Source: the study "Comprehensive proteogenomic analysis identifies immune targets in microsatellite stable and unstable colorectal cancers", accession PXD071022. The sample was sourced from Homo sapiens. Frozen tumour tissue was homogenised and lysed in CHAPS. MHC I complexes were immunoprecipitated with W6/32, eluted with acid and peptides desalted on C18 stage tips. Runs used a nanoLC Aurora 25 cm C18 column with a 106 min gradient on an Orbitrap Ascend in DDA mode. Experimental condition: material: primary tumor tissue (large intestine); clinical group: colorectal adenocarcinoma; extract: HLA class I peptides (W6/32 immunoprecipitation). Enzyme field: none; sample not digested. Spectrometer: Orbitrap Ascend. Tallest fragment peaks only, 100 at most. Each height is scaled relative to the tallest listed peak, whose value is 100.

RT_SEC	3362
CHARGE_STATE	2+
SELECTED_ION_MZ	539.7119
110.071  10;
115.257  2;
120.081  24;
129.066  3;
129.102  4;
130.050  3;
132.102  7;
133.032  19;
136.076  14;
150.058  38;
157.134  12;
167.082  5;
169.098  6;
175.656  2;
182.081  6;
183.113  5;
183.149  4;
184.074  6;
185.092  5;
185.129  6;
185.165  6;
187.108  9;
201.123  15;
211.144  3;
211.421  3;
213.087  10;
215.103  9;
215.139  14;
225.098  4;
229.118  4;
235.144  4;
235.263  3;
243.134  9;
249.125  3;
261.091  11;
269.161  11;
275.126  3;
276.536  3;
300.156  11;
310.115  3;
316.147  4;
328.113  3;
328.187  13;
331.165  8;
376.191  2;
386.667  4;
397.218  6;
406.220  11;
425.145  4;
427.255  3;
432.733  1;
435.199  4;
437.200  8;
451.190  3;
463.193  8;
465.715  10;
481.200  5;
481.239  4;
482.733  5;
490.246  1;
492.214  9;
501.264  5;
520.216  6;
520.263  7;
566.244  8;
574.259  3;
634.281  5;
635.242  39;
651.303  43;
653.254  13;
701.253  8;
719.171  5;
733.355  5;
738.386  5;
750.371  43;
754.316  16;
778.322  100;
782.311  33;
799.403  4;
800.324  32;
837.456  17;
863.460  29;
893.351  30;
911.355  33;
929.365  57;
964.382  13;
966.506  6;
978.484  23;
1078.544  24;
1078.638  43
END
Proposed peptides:
1. EVDHGDFEM (near certain, 99%)
Elemental formula: C45H63N11O18S
Calculated monoisotopic mass: 1077.4073 Da
Explained intensity: 31%
Source protein: E3 ubiquitin-protein ligase UBR4 (UBR4, Q5T4S7)
Labelled peaks:
150.06: y1
229.12: b2
481.20: b4
653.25: b6
800.32: b7
929.37: b8
261.09: y2-H2O
463.19: b4-H2O
520.22: b5-H2O
635.24: b6-H2O
782.31: b7-H2O
911.36: b8-H2O
201.12: a2
310.12: internal-DHG
425.15: internal-DHGD
110.07: imm(H)
120.08: imm(F)
Looks chimeric with: VDIVMNHHL/2 at m/z 539.28, with y1 132.10, b2 215.10, y2 269.16, b3 328.19, y3 406.22, b4 427.26, y4 520.26, y5 651.30, y6 750.37, y7 863.46, y8 978.48